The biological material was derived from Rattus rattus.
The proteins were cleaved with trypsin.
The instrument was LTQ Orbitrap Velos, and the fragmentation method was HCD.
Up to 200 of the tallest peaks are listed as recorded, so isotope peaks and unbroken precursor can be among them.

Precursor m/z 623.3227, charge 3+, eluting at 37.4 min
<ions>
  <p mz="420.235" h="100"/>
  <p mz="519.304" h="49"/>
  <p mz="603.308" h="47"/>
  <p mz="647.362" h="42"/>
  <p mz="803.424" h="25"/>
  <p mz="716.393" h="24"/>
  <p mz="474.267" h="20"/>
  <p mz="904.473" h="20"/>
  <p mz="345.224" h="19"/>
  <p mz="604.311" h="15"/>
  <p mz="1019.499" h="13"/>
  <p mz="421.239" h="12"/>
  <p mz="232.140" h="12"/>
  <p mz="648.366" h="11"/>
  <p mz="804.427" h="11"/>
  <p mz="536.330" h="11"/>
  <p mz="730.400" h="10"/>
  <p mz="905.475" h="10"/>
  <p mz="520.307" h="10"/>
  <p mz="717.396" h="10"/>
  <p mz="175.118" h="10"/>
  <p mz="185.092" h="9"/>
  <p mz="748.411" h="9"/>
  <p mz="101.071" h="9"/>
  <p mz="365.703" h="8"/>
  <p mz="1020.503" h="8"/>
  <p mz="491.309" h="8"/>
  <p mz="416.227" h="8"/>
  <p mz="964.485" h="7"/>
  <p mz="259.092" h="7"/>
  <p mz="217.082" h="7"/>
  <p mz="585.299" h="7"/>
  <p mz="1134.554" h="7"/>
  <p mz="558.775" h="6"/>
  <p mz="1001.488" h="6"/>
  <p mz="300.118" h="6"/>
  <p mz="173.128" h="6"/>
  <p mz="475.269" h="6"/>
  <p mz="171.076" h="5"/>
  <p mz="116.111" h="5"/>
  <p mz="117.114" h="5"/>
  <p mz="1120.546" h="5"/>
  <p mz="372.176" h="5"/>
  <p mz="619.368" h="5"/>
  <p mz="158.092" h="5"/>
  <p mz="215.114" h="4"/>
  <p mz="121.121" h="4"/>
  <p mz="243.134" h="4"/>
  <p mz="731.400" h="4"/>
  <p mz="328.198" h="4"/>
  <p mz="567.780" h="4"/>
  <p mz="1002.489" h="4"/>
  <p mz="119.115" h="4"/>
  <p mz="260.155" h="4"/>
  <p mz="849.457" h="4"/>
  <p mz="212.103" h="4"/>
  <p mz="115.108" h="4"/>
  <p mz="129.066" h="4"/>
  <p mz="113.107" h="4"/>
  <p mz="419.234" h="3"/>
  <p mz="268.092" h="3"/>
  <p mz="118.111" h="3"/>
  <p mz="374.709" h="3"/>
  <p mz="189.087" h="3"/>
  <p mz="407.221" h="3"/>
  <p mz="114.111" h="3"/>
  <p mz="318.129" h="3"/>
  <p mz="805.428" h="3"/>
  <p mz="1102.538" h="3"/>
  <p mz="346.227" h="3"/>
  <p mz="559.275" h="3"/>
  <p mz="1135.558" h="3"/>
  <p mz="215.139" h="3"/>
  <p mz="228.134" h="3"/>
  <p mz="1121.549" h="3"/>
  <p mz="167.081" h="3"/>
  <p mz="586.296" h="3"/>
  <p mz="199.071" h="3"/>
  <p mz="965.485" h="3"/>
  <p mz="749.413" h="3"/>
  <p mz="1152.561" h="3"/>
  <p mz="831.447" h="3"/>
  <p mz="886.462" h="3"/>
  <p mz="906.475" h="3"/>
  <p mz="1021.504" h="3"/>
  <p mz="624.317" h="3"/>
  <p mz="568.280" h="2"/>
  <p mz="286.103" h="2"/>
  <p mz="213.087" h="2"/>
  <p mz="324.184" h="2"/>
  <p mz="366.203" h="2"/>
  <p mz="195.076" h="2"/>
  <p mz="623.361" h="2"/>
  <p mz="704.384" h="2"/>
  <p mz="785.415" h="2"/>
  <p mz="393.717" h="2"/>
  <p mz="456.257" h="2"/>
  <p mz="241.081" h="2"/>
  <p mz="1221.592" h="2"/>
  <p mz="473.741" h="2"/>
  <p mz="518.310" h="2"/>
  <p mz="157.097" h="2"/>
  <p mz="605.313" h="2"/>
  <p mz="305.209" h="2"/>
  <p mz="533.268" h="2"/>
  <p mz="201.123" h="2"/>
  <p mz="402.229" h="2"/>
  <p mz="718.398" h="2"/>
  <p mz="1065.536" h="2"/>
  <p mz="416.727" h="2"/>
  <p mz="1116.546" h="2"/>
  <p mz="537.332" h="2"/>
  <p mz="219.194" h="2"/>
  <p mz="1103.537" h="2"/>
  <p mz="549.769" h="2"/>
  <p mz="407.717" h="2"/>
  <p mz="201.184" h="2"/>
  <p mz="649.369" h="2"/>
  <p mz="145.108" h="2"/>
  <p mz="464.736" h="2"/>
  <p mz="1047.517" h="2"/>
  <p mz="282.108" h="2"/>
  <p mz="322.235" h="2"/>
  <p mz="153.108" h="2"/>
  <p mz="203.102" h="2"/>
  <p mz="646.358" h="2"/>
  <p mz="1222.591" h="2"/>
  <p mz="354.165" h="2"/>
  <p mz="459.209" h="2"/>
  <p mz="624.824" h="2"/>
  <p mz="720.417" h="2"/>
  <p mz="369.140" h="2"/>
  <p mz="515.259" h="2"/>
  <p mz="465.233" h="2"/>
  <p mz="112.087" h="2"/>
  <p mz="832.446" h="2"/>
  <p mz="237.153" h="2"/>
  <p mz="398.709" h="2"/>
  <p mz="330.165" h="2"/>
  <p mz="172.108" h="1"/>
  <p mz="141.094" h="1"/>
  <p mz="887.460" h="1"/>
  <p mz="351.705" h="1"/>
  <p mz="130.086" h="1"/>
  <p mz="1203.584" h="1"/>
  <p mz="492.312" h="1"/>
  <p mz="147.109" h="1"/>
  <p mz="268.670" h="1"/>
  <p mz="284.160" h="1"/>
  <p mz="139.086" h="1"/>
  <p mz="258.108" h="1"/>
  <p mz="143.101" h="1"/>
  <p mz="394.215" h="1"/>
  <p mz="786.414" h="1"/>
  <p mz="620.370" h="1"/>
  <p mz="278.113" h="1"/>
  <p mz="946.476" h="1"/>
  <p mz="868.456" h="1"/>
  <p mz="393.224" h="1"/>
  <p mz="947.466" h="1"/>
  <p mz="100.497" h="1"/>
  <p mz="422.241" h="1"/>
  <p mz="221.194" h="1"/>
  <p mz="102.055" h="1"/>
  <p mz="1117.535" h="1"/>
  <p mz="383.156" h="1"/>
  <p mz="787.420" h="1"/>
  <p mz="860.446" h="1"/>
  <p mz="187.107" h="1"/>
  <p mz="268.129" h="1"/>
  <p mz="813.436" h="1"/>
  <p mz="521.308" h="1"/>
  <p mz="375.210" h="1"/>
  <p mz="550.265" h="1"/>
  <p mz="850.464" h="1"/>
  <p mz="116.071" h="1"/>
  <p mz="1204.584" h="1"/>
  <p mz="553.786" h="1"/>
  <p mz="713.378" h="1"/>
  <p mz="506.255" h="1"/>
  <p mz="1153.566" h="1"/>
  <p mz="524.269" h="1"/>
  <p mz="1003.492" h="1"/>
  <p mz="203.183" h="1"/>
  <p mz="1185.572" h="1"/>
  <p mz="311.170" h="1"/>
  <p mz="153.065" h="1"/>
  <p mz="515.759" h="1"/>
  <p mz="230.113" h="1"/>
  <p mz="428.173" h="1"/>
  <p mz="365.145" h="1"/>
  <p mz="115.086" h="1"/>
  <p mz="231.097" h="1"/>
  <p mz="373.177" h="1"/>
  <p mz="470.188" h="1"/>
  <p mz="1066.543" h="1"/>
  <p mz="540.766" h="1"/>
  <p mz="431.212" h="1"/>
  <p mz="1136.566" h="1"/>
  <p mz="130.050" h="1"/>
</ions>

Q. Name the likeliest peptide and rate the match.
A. {"[iTRAQ8plex]-DVQTTDTSIEELGR": "99%"}

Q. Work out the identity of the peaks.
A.
175.118 → y1
232.140 → y2
345.224 → y3
474.267 → y4
603.308 → y5
716.393 → y6
803.424 → y7
904.473 → y8
1019.499 → y9
1120.546 → y10
1221.592 → y11
420.235 → b1
519.304 → b2
647.362 → b3
748.411 → b4
849.457 → b5
964.485 → b6
1065.536 → b7
1152.561 → b8
158.092 → y1-NH3
215.114 → y2-NH3
328.198 → y3-NH3
456.257 → y4-H2O
585.299 → y5-H2O
785.415 → y7-H2O
886.462 → y8-H2O
1001.488 → y9-H2O
1102.538 → y10-H2O
1203.584 → y11-H2O
730.400 → b4-H2O
831.447 → b5-H2O
946.476 → b6-H2O
947.466 → b6-NH3
1047.517 → b7-H2O
1134.554 → b8-H2O
491.309 → a2
619.368 → a3
720.417 → a4
171.076 → internal TS-H2O
173.128 → internal SI-CO
185.092 → internal TT-H2O
189.087 → internal TS
199.071 → internal TD-H2O
201.123 → internal SI
203.102 → internal TT
212.103 → internal QT-H2O
215.139 → internal IE-CO
217.082 → internal TD
228.134 → internal VQ
230.113 → internal QT
231.097 → internal EE-CO
241.081 → internal EE-H2O
243.134 → internal IE
259.092 → internal EE
300.118 → internal TTD-H2O
318.129 → internal TTD
330.165 → internal SIE
354.165 → internal IEE-H2O
372.176 → internal IEE
431.212 → internal TSIE
459.209 → internal SIEE
101.071 → imm. Q
102.055 → imm. E
112.087 → imm. R-NH3
305.209 → tag ion
113.107 → reporter
114.111 → reporter
115.108 → reporter
116.111 → reporter
117.114 → reporter
118.111 → reporter
119.115 → reporter
121.121 → reporter
346.227 → y3 iso1
373.177 → internal IEE iso1
421.239 → b1 iso1
422.241 → b1 iso2
475.269 → y4 iso1
492.312 → a2 iso1
520.307 → b2 iso1
521.308 → b2 iso2
586.296 → y5-H2O iso1
604.311 → y5 iso1
605.313 → y5 iso2
620.370 → a3 iso1
648.366 → b3 iso1
649.369 → b3 iso2
717.396 → y6 iso1
718.398 → y6 iso2
731.400 → b4-H2O iso1
749.413 → b4 iso1
786.414 → y7-H2O iso1
787.420 → y7-H2O iso2
804.427 → y7 iso1
805.428 → y7 iso2
832.446 → b5-H2O iso1
850.464 → b5 iso1
887.460 → y8-H2O iso1
905.475 → y8 iso1
906.475 → y8 iso2
965.485 → b6 iso1
1002.489 → y9-H2O iso1
1003.492 → y9-H2O iso2
1020.503 → y9 iso1
1021.504 → y9 iso2
1066.543 → b7 iso1
1103.537 → y10-H2O iso1
1121.549 → y10 iso1
1135.558 → b8-H2O iso1
1136.566 → b8-H2O iso2
1153.566 → b8 iso1
1204.584 → y11-H2O iso1
1222.591 → y11 iso1

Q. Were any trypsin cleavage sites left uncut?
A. Zero missed sites.